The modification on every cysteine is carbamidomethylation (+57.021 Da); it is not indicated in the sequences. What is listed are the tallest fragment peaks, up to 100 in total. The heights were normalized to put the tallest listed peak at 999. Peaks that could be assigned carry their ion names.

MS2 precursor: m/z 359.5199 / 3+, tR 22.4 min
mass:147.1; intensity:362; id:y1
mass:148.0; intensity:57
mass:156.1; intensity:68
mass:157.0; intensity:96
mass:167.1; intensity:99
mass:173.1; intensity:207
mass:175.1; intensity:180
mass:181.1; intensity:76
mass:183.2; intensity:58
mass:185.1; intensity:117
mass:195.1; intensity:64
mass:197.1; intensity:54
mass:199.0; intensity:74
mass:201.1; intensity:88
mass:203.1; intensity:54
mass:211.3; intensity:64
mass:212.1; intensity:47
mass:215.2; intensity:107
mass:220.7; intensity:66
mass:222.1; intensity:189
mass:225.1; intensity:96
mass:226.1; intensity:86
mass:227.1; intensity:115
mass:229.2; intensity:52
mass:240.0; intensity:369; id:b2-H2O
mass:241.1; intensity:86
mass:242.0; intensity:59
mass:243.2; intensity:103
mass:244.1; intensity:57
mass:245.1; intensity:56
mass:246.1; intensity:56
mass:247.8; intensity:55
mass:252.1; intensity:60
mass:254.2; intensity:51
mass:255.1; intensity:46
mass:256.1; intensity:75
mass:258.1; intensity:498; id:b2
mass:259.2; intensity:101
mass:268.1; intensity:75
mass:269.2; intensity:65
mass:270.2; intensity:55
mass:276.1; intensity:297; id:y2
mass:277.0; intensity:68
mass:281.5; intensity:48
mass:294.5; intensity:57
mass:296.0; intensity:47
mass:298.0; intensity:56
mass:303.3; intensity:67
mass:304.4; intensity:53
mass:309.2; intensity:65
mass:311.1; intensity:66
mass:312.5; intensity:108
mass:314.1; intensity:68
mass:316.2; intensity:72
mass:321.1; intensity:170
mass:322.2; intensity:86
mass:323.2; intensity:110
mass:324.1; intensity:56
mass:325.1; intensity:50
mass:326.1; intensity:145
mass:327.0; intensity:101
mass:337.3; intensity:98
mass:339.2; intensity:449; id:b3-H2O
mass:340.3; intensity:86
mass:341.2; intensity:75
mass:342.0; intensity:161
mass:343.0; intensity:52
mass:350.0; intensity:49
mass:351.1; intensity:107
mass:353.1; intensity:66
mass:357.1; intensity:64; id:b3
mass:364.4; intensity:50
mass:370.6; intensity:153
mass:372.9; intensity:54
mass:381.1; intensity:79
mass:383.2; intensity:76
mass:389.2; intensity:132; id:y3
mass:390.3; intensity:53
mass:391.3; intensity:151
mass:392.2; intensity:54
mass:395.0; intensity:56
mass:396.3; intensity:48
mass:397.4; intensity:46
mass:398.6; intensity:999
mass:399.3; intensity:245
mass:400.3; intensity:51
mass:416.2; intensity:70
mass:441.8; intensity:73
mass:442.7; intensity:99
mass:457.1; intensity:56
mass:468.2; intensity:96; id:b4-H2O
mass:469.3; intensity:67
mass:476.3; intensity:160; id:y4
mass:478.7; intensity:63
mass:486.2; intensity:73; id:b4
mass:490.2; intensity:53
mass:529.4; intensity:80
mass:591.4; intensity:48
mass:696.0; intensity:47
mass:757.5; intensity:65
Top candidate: EKVEDSLEK, very strong
Elemental formula: C45H77N11O19
Calculated mass: 1075.5397 Da
Precursor error: -1.7 ppm
Matched intensity: 23%
Bond coverage: 7 of 8
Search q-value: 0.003
Protein: Peptidase, M20/M25/M40 family (HMPREF0389_01356, D6GTB8)
Organism: Filifactor alocis
Residues whose order the peaks leave open: E1-K2

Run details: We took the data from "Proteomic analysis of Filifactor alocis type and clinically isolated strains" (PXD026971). Sample organism: Filifactor alocis. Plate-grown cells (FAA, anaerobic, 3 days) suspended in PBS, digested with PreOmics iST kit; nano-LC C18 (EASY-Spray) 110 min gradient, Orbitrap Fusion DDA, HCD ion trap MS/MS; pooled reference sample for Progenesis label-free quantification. The sample: material: cells; medium: fastidious anaerobe agar; time: 3 days; extract: tryptic digest (PreOmics iST). Enzyme used for proteolysis: trypsin. The instrument was Orbitrap Fusion, and the fragmentation method was HCD. The fragment scans are low resolution (about ±0.5 m/z).